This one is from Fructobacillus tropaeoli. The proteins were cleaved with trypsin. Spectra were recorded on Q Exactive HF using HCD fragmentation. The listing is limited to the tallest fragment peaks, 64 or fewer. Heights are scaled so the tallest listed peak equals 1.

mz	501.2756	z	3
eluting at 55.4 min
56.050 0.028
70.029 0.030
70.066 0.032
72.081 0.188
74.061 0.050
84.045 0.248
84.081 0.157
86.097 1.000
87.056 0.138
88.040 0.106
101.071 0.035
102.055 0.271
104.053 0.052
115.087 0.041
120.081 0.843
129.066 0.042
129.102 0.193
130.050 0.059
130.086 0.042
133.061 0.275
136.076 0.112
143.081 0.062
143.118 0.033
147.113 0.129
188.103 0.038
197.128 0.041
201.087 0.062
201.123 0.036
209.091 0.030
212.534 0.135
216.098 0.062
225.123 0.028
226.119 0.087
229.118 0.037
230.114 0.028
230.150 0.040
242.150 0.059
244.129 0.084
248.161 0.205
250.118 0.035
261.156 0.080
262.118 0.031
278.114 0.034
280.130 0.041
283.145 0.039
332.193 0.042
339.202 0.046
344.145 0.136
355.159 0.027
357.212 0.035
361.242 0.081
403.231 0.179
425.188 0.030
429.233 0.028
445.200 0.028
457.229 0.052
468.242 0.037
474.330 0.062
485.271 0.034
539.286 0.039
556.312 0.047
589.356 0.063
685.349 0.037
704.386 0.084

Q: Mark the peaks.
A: 147.113 is y1 | 74.061 is y1^2 | 248.161 is y2 | 361.242 is y3 | 474.330 is y4 | 589.356 is y5 | 704.386 is y6 | 244.129 is b2 | 357.212 is b3 | 485.271 is b4 | 556.312 is b5 | 685.349 is b6 | 457.229 is b8^2 | 129.102 is y1-18 | 130.086 is y1-17 | 230.150 is y2-18 | 226.119 is b2-18 | 339.202 is b3-18 | 468.242 is b4-17 | 539.286 is b5-17 | 88.040 is a1 | 344.145 is int. LDD | 84.045 is E-18 immonium | 84.081 is K-17 immonium | 86.097 is L/I immonium | 101.071 is Q immonium | 102.055 is E immonium

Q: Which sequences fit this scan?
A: DKLQAELDDLITK
Conf.: 99%
Other contenders: nothing close

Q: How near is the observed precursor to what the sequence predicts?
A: The computed m/z is 501.2751; the error is therefore +1.0 ppm.

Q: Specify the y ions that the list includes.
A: y1, y2, y3, y4, y5 and y6.